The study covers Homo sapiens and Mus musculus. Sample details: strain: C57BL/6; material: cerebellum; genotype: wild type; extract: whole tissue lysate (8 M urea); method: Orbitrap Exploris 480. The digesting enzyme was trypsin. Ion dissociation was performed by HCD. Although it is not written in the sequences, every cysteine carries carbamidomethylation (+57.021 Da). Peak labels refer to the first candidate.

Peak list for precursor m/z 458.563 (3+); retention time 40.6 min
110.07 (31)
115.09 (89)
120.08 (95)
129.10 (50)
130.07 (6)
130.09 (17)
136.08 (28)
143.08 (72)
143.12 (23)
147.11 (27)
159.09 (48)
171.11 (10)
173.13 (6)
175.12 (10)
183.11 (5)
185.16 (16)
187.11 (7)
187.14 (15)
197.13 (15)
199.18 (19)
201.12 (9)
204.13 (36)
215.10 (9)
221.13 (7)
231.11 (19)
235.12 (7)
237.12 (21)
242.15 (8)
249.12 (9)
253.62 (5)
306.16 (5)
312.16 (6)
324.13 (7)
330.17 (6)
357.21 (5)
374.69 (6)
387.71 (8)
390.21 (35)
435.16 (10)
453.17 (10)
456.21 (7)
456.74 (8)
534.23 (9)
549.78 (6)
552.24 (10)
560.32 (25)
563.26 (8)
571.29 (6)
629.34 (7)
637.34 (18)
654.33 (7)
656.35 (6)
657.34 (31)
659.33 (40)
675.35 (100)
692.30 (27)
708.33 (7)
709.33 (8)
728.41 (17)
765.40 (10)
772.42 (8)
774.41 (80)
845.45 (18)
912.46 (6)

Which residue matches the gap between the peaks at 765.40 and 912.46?
That is a gap of 147.06, so it matches phenylalanine (F) (residue mass 147.07).

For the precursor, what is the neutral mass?
1372.667 Da, i.e. (m/z − 1.00728) × 3.

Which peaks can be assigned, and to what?
120.08: immonium F | 129.10: y1-H2O | 159.09: immonium W | 136.08: immonium Y | 147.11: y1 | 637.34: y5 | 130.09: y1-NH3 | 765.40: y6 | 456.74: y7 2+ | 374.69: y6-NH3 2+ | 549.78: y8 2+ | 912.46: y7

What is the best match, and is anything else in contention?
{"QFWFQGNRYK": "secure"}

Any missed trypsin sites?
Yes, 1; the enzyme did not cut after R8.

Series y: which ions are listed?
y1, y5, y6, y7 and y8.